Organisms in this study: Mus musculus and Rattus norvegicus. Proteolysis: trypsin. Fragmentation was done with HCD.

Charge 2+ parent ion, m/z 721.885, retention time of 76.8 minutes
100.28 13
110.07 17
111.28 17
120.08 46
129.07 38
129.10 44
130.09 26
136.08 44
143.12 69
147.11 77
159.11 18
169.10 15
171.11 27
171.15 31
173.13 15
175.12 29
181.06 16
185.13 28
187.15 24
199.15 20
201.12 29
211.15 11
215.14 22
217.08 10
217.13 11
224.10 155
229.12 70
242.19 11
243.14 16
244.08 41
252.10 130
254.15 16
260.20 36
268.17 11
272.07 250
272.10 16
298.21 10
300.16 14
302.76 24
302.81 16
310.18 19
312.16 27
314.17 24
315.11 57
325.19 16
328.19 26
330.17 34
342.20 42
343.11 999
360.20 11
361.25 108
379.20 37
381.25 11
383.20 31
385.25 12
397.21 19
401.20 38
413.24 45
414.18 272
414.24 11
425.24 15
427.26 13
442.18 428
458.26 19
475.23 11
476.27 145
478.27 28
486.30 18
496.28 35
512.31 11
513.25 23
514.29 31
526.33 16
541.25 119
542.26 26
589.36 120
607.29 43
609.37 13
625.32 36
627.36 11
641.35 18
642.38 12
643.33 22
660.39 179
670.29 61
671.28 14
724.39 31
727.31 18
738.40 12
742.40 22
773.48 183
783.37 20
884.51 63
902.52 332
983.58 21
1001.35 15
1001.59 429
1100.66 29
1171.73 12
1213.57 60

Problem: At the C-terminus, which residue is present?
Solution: Lysine [K].

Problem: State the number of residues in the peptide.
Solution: Number of residues: 13.

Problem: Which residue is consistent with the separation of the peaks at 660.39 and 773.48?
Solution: Gap of 113.09 observed, consistent with residue mass 113.08 for leucine or isoleucine (L/I).

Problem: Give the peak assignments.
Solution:
m/z 147.11: y1
m/z 260.20: y2
m/z 361.25: y3
m/z 476.27: y4
m/z 589.36: y5
m/z 660.39: y6
m/z 773.48: y7
m/z 902.52: y8
m/z 1001.59: y9
m/z 1100.66: y10
m/z 272.07: b2
m/z 343.11: b3
m/z 442.18: b4
m/z 541.25: b5
m/z 670.29: b6
m/z 783.37: b7
m/z 129.10: y1-H2O
m/z 130.09: y1-NH3
m/z 242.19: y2-H2O
m/z 458.26: y4-H2O
m/z 642.38: y6-H2O
m/z 884.51: y8-H2O
m/z 983.58: y9-H2O
m/z 244.08: a2
m/z 315.11: a3
m/z 414.18: a4
m/z 513.25: a5
m/z 143.12: AV-CO internal
m/z 171.11: AV internal
m/z 171.15: VV-CO internal
m/z 185.13: LA internal
m/z 187.15: TI-CO internal
m/z 199.15: VV internal
m/z 201.12: VE-CO internal
m/z 215.14: TI internal
m/z 217.08: DT internal
m/z 229.12: VE internal
m/z 243.14: EL internal
m/z 298.21: LAL internal
m/z 300.16: ALD internal
m/z 310.18: VVE-H2O internal
m/z 312.16: LDT-H2O internal
m/z 314.17: ELA internal
m/z 328.19: VVE internal
m/z 330.17: LDT internal
m/z 342.20: VEL internal
m/z 401.20: ALDT internal
m/z 413.24: VELA internal
m/z 427.26: ELAL internal

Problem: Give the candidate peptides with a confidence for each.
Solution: [Gln->pyro-Glu]-QC[Carbamidomethyl]AVVELALDTIK, probability 99%